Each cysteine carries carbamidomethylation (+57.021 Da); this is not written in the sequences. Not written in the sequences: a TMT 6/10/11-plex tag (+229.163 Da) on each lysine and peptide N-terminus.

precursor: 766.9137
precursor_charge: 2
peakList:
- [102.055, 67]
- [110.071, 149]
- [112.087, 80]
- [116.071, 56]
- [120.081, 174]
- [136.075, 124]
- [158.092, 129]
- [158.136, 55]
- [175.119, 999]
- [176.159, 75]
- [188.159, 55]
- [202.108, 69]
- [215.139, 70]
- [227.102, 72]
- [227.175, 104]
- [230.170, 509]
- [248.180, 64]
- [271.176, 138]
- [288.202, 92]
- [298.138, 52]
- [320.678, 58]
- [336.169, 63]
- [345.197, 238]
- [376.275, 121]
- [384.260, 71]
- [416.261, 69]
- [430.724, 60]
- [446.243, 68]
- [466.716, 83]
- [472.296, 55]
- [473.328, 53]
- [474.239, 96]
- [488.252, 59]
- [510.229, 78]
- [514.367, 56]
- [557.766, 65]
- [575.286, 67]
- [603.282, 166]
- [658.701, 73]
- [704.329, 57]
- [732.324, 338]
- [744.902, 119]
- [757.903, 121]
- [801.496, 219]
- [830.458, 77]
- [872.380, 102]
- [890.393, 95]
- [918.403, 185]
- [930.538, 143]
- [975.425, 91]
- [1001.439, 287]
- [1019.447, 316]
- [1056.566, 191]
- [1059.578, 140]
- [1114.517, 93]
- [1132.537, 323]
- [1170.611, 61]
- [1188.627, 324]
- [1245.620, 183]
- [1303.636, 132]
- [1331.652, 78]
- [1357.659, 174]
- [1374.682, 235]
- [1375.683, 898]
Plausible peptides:
1) DEEEWTLLLR	0.99
Molecular formula: C66[13C]4H110N15[15N]O22
Theoretical neutral mass: 1531.8085 Da
Precursor error: +2.8 ppm
Bond coverage: 9 of 9
Protein: DALR anticodon binding domain-containing protein (NEMVEDRAFT_v1g100445, A7S196)
Taxon: Nematostella vectensis
Observed mass: 1531.813 Da
Order taken from the database: none
Matched peaks: 102.055: E immonium, 112.087: R-NH3 immonium, 158.092: y1-NH3, 175.119: y1, 215.139: int TL, 227.175: int LL, 230.170: intact tag, 271.176: y2-NH3, 288.202: y2, 345.197: b1, 384.260: y3-NH3, 446.243: a2, 474.239: b2, 514.367: y4, 575.286: a3, 603.282: b3, 704.329: a4, 732.324: b4, 757.903: p-H2O(2+), 801.496: y6, 918.403: b5, 930.538: y7, 1001.439: b6-H2O, 1019.447: b6, 1059.578: y8, 1114.517: b7-H2O, 1132.537: b7, 1170.611: y9-H2O, 1188.627: y9, 1245.620: b8

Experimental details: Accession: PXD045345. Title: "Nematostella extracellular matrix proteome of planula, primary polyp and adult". The sample analysed here came from Nematostella vectensis. Conditions of this sample: material: decellularized mesoglea (extracellular matrix). The protease here was trypsin. Instrument of acquisition: Q Exactive.